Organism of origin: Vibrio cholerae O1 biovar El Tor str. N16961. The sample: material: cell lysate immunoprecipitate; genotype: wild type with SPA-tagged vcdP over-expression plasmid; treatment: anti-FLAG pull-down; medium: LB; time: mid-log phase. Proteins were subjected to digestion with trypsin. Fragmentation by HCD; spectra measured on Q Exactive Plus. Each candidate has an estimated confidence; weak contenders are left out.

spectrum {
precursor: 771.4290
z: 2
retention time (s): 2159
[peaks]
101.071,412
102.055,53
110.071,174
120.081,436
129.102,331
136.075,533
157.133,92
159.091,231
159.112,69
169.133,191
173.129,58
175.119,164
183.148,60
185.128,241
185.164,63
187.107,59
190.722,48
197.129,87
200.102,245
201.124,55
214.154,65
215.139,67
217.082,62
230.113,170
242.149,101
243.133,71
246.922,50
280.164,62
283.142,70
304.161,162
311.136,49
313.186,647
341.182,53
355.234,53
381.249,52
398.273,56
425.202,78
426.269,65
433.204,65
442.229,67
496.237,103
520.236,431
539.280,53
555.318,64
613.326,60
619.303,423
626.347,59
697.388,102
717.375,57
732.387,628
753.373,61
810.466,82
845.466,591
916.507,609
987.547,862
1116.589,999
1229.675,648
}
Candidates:
  IAQLEAALLVSEER 99%
Modified residues: none; Molecular formula: C67H116N18O23; Theoretical neutral mass: 1540.8461 Da; Bond coverage: 12 of 13; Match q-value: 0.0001; Source protein: Protein GrpE (grpE, O30862); Protein positions: 47-60; Species: Vibrio cholerae; Neutral mass: 1540.843 Da
Identified fragments: 175.119 = y1, 304.161 = y2, 433.204 = y3, 520.236 = y4, 619.303 = y5, 732.387 = y6, 845.466 = y7, 916.507 = y8, 987.547 = y9, 1116.589 = y10, 1229.675 = y11, 185.128 = b2, 313.186 = b3, 426.269 = b4, 555.318 = b5, 626.347 = b6, 697.388 = b7, 810.466 = b8, 157.133 = a2, 398.273 = a4, 159.112 = internal VS-CO, 187.107 = internal VS, 200.102 = internal AQ, 214.154 = internal QL-CO, 215.139 = internal LE-CO, 217.082 = internal SE, 242.149 = internal QL, 243.133 = internal LE, 442.229 = internal AQLE, 101.071 = Q immonium, 102.055 = E immonium